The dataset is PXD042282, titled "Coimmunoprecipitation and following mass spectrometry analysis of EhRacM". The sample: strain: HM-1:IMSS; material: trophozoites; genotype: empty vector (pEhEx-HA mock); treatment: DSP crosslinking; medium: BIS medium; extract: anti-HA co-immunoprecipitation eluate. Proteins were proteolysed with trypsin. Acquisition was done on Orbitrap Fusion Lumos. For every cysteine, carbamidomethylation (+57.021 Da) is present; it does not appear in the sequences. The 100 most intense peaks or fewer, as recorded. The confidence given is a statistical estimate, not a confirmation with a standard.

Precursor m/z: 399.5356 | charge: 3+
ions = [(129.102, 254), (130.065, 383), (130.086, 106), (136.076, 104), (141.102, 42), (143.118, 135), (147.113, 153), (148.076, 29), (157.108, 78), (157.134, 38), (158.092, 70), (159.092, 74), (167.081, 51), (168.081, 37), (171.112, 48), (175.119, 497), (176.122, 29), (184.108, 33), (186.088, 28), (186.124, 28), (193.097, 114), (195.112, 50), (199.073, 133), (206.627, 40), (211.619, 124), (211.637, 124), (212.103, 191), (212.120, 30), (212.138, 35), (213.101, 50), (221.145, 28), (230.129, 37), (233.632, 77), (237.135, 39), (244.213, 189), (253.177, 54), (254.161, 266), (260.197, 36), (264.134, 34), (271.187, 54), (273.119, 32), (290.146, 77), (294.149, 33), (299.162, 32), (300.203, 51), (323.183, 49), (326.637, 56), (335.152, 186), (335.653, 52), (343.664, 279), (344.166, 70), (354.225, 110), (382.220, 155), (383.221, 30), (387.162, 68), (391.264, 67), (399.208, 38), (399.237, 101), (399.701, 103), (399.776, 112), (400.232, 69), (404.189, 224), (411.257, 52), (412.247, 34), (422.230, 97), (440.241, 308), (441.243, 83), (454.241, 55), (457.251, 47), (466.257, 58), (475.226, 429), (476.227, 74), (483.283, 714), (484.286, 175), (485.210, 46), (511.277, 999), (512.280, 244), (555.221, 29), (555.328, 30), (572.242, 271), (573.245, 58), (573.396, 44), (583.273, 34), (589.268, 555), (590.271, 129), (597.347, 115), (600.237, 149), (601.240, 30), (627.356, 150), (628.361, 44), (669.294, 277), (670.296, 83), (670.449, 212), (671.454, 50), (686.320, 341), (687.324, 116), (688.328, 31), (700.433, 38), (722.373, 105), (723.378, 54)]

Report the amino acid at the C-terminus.
Arginine (R).

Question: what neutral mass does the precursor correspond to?
With 1.00728 as the proton mass, (m/z − 1.00728) × 3 = 1195.585 Da.

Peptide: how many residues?
It has 10 residues.

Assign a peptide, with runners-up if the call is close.
RPWAPNANDR 99%

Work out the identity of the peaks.
y1-H2O at 157.108; y1-NH3 at 158.092; immonium W at 159.092; y1 at 175.119; y1+i at 176.122; int. PN-CO at 184.108; int. NA at 186.088; b3-H2O(2+) at 211.619; int. PN at 212.103; b3-H2O(2+)+i at 212.120; b2-NH3 at 237.135; b2 at 254.161; y2-NH3 at 273.119; y2 at 290.146; y6-NH3(2+) at 335.152; y6-NH3(2+)+i at 335.653; y6(2+) at 343.664; y6(2+)+i at 344.166; y3-NH3 at 387.162; y3 at 404.189; a3 at 412.247; b3-H2O at 422.230; b3 at 440.241; b3+i at 441.243; y4 at 475.226; y4+i at 476.227; a4 at 483.283; a4+i at 484.286; b4 at 511.277; b4+i at 512.280; y5-NH3 at 572.242; y5-NH3+i at 573.245; y5 at 589.268; y5+i at 590.271; y6-NH3 at 669.294; y6-NH3+i at 670.296; y6 at 686.320; y6+i at 687.324; y6+2i at 688.328; b6 at 722.373; b6+i at 723.378

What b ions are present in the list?
b2, b3, b4 and b6.

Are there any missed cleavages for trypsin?
No.